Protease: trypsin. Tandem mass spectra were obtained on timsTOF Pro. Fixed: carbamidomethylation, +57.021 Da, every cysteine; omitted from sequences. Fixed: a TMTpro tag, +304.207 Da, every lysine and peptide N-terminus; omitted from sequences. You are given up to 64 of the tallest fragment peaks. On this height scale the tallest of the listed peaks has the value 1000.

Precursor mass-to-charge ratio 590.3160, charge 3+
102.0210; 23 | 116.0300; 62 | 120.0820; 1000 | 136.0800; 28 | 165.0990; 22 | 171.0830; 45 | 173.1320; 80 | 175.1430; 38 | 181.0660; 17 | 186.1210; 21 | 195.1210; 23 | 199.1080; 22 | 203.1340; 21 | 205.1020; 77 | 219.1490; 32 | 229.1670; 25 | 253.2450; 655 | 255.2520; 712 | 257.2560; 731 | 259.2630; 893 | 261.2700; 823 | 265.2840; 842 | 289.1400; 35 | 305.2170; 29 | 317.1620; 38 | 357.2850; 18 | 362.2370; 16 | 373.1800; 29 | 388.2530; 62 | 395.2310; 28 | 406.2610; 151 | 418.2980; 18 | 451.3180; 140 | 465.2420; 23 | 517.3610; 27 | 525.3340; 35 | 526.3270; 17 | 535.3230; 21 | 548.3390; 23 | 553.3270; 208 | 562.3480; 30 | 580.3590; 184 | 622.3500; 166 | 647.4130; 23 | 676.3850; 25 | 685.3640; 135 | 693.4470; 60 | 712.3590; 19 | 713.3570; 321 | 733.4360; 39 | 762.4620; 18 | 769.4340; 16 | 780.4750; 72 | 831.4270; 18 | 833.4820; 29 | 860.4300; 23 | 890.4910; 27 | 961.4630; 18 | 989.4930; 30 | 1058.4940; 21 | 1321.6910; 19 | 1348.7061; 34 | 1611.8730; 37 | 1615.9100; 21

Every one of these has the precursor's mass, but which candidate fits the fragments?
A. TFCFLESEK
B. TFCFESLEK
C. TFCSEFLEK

Selected: B, TFCFESLEK. Matching b and y ions: 6 for A, 8 for B and 6 for C.

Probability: 99%
Peak assignments:
m/z 120.0820: imm. F
m/z 406.2610: b1
m/z 451.3180: y1
m/z 525.3340: a2
m/z 535.3230: b2-H2O
m/z 553.3270: b2
m/z 562.3480: y2-H2O
m/z 580.3590: y2
m/z 685.3640: a3
m/z 693.4470: y3
m/z 713.3570: b3
m/z 762.4620: y4-H2O
m/z 780.4750: y4
m/z 860.4300: b4
m/z 1058.4940: b6-H2O